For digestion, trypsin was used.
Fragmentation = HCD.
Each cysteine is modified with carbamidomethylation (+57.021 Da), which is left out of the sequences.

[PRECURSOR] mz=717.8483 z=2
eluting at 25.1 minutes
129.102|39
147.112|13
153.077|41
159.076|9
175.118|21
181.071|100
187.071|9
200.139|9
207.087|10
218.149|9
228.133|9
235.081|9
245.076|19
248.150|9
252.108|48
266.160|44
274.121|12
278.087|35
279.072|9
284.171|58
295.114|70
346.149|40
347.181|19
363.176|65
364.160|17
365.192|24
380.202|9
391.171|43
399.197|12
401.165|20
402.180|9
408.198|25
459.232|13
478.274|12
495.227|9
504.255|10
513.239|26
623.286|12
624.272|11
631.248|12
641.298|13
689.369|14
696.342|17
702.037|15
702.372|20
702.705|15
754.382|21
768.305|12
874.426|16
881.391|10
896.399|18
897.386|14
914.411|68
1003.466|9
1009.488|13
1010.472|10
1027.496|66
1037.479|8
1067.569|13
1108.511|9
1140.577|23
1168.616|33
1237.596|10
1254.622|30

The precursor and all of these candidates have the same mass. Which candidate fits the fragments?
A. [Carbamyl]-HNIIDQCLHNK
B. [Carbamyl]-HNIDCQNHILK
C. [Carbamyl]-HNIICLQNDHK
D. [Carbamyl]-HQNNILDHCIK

Choice C ([Carbamyl]-HNIICLQNDHK). For the b and y ions, the match counts are 9 for A, 7 for B, 13 for C and 3 for D.

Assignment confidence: very strong, 99%
Assigned peaks: y1-H2O = 129.102; y1 = 147.112; a1 = 153.077; b1 = 181.071; int NI-CO = 200.139; int NI = 228.133; y2-H2O = 266.160; int IC = 274.121; b2-NH3 = 278.087; y2 = 284.171; b2 = 295.114; a3 = 380.202; b3-NH3 = 391.171; y3 = 399.197; int CLQ = 402.180; b3 = 408.198; y4-H2O = 495.227; b4-NH3 = 504.255; y4 = 513.239; y5-H2O = 623.286; y5-NH3 = 624.272; y5 = 641.298; y6 = 754.382; y7-H2O = 896.399; y7-NH3 = 897.386; y7 = 914.411; y8-H2O = 1009.488; y8-NH3 = 1010.472; y8 = 1027.496; y9 = 1140.577; y10-NH3 = 1237.596; y10 = 1254.622